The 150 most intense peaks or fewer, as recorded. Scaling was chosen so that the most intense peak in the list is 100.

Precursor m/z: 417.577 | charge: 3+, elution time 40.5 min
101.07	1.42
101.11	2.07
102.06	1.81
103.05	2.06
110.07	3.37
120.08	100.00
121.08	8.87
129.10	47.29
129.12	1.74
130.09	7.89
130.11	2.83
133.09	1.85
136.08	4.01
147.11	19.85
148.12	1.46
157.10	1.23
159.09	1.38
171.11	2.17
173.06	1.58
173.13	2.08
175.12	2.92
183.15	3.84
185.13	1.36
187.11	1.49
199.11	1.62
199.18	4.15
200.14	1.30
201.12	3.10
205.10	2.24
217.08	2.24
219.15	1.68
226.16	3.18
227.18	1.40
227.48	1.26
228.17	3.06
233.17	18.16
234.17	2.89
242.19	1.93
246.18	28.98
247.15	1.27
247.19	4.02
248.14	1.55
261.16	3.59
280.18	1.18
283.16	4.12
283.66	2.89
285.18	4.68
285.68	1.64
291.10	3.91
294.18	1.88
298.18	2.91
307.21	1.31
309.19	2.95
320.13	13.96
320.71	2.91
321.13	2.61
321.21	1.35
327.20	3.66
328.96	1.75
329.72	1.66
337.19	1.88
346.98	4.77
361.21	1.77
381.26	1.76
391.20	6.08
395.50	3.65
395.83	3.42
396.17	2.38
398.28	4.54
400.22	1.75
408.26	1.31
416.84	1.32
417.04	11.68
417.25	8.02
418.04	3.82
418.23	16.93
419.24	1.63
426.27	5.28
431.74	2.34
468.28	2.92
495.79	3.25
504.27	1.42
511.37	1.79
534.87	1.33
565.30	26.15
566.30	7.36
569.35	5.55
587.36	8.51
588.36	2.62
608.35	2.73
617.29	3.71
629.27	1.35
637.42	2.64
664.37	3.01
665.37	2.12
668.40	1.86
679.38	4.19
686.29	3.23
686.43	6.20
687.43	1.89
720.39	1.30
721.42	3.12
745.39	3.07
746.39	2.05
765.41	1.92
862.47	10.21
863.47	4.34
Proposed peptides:
#1 FIKPTVFGDVK (0.99)
Elemental formula: C61H95N13O15
Backbone bonds with an ion: 7 of 10
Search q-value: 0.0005
Species: Saccharomyces cerevisiae
Peptide ends: one end was not made by the enzyme
What each peak is:
- 147.11: y1
- 246.18: y2
- 361.21: y3
- 565.30: y5
- 283.16: y5^2
- 664.37: y6
- 862.47: y8
- 431.74: y8^2
- 495.79: y9^2
- 261.16: b2
- 587.36: b5
- 294.18: b5^2
- 686.43: b6
- 129.10: y1-H2O
- 130.09: y1-NH3
- 228.17: y2-H2O
- 400.22: y4-H2O
- 569.35: b5-H2O
- 285.18: b5-H2O^2
- 233.17: a2
- 171.11: internal PT-CO
- 173.06: internal GD
- 173.13: internal TV-CO
- 199.11: internal PT
- 201.12: internal TV
- 205.10: internal FG
- 226.16: internal KP
- 242.19: internal IK
- 298.18: internal PTV
- 309.19: internal KPT-H2O
- 320.13: internal FGD
- 327.20: internal KPT
- 426.27: internal KPTV
- 101.11: K immonium
- 120.08: F immonium
- 121.08: F immonium+i
- 130.11: y1-H2O+i
- 148.12: y1+i
- 234.17: a2+i
- 247.19: y2+i
- 283.66: y5^2+i
- 285.68: b5-H2O^2+i
- 321.13: internal FGD+i
- 566.30: y5+i
- 588.36: b5+i
- 665.37: y6+i
- 687.43: b6+i
- 863.47: y8+i

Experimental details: Taxon: Saccharomyces cerevisiae. Sample conditions: material: mitochondria; method: Orbitrap Exploris 480, DDA positive mode. The protease used was trypsin.